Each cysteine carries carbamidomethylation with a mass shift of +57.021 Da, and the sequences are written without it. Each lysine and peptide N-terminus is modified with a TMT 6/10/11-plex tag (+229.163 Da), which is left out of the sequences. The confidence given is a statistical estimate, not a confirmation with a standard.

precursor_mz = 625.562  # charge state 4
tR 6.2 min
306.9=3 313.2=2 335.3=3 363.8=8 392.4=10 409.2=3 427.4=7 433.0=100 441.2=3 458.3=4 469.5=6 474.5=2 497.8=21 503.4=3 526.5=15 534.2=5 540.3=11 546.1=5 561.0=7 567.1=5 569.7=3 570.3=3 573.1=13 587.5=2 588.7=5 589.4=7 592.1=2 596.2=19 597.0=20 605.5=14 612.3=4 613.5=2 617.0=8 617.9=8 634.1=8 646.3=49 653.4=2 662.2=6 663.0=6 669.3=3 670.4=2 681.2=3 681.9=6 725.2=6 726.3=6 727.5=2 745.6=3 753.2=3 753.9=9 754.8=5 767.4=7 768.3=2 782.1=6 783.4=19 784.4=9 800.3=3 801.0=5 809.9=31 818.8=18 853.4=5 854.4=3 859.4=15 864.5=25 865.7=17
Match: GGGGPGGGGPGGGSAGGPSQPPGGGGPGIR - high, 99%
Mods: only the fixed ones
Formula: C100[13C]4H164N35[15N]O36
Monoisotopic mass: 2498.2213 Da
Intensity explained: 57%
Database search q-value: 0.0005
Organism: Homo sapiens
Order taken from the database: G1-G4, P5-G6, P10-G12, S14-A15, G17-P18, S19-Q20, P22-R30
Fragment annotation: 392.4 is b9^2+; 433.0 is y10^2+; 458.3 is b4; 526.5 is b13^2+; 540.3 is y12^2+; 596.2 is y7-NH3 or b15-H2O^2+; 605.5 is b15^2+; 612.3 is b6; 634.1 is b16^2+; 646.3 is y15^2+; 669.3 is b7; 726.3 is b8; 727.5 is b8 13C; 753.9 is y18^2+; 767.4 is y9; 768.3 is y9 13C; 783.4 is b9; 784.4 is b9 13C; 818.8 is b20^2+; 864.5 is y10; 865.7 is y10 13C

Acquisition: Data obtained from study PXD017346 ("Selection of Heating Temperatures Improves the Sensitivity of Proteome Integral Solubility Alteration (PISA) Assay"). Species: Homo sapiens. Proteolytic enzyme: trypsin. Instrument: Orbitrap Fusion; fragmentation: CID. The fragment scans are low resolution (about ±0.5 m/z).